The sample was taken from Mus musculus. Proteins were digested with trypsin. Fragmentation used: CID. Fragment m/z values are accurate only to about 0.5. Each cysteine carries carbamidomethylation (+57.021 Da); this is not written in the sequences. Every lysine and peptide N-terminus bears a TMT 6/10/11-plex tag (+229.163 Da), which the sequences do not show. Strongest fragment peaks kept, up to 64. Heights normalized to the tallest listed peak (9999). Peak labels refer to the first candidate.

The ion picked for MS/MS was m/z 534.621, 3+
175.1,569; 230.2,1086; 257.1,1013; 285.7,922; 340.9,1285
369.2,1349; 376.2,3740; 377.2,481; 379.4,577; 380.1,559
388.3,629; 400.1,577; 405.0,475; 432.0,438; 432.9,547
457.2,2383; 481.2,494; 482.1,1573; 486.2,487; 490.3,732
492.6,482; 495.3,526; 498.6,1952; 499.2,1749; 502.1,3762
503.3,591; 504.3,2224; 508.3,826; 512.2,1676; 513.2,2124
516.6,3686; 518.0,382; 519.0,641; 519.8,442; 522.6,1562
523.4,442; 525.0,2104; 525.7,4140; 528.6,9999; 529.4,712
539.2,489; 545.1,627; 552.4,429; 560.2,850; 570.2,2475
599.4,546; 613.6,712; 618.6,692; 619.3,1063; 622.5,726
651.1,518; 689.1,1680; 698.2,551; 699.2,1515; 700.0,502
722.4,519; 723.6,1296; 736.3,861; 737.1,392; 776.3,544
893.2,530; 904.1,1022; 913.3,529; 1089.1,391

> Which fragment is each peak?
| m/z | ion |
|---|---|
| 257.1 | y2^2 |
| 285.7 | y3^2 |
| 376.2 | y1 |
| 377.2 | y1 isotope |
| 457.2 | y6^2 |
| 495.3 | y2-H2O |
| 513.2 | y2 |
| 516.6 | b7^2 |
| 528.6 | precursor-H2O^3 |
| 560.2 | b3 |
| 570.2 | y3 |
| 613.6 | b9^2 |
| 651.1 | y9^2 |
| 689.1 | b4 |
| 698.2 | y4 |
| 776.3 | b5 |
| 904.1 | b6 |
| 913.3 | y6 |

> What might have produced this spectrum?
AMQESQQGHK [confident, 99%]

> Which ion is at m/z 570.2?
The peak at m/z 570.2 comes from y3, that is, the last 3 residues (GHK), charge 1+.